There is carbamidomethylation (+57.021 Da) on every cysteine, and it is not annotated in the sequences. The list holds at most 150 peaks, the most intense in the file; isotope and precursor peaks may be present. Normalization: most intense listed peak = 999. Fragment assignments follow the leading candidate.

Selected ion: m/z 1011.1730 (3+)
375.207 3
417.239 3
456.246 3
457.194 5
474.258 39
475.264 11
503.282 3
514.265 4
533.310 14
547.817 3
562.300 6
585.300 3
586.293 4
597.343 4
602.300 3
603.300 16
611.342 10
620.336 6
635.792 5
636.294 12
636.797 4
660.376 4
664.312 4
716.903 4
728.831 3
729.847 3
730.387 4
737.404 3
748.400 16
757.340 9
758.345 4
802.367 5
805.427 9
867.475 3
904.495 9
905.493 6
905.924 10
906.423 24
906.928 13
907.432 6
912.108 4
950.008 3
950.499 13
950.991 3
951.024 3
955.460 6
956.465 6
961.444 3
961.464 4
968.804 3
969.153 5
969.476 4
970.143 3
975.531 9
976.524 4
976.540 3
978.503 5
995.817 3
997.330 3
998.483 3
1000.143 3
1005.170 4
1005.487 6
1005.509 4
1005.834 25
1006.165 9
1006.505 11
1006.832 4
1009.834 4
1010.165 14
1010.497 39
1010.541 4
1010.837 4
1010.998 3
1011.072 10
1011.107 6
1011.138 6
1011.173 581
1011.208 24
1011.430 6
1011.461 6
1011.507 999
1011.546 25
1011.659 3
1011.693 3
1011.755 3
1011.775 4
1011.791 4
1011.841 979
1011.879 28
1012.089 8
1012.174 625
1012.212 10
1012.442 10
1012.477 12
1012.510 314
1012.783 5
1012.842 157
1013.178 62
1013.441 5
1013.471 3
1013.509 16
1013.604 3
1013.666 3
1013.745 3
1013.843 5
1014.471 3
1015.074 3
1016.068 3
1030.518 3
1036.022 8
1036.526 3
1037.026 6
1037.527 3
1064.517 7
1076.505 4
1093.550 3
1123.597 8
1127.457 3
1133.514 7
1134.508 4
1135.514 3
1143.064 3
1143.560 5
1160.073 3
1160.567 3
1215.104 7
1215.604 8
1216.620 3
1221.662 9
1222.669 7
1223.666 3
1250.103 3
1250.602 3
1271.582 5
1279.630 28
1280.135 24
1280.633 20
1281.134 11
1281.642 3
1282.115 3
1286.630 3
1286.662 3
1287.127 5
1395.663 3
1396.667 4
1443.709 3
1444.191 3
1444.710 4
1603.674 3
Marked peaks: 474.26 (y4), 603.30 (y5), 961.46 (y8), 1076.51 (y9), 1133.51 (y10), 635.79 (y11(2+)), 728.83 (y12(2+)), 757.34 (y13(2+)), 905.92 (y16(2+)), 955.46 (y17(2+)), 1064.52 (y19(2+)), 1250.10 (y23(2+)), 1395.66 (y26(2+)), 533.31 (b5), 620.34 (b6), 748.40 (b7), 805.43 (b8), 904.50 (b9), 975.53 (b10), 1221.66 (b12), 611.34 (b12(2+)), 950.01 (b18(2+)), 978.50 (b19(2+)), 1036.02 (b20(2+)), 1215.10 (b23(2+)), 1279.63 (b24(2+)), 456.25 (y4-H2O), 1443.71 (y27-NH3(2+)), 730.39 (b7-H2O), 1005.17 (precursor-H2O(3+)), 1005.49 (precursor-NH3(3+)), 1011.17 (precursor(3+)), 457.19 (EPTE internal), 475.26 (y4 M+1), 905.49 (b9 M+1), 976.54 (b10 M+1), 1005.51 (precursor-H2O(3+) M+1), 1036.53 (b20(2+) M+1), 1037.03 (b20(2+) M+2), 1037.53 (b20(2+) M+3), 1134.51 (y10 M+1), 1135.51 (y10 M+2), 1215.60 (b23(2+) M+1), 1222.67 (b12 M+1), 1223.67 (b12 M+2), 1250.60 (y23(2+) M+1), 1280.14 (b24(2+) M+1), 1280.63 (b24(2+) M+2), 1281.13 (b24(2+) M+3)
Candidate sequences:
1) KIGYASQGVAFVPISGWHGDNMIEPTEK (0.99)
Mods: none
Calculated monoisotopic mass: 3030.4909 Da
Mass error: +2.1 ppm
Share of listed intensity explained: 21%
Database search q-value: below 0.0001
Observed mass: 3030.497 Da

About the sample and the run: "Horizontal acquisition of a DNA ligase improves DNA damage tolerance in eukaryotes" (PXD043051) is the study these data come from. The sample comes from Adineta vaga. Digestion: trypsin. The spectra were recorded on timsTOF Pro.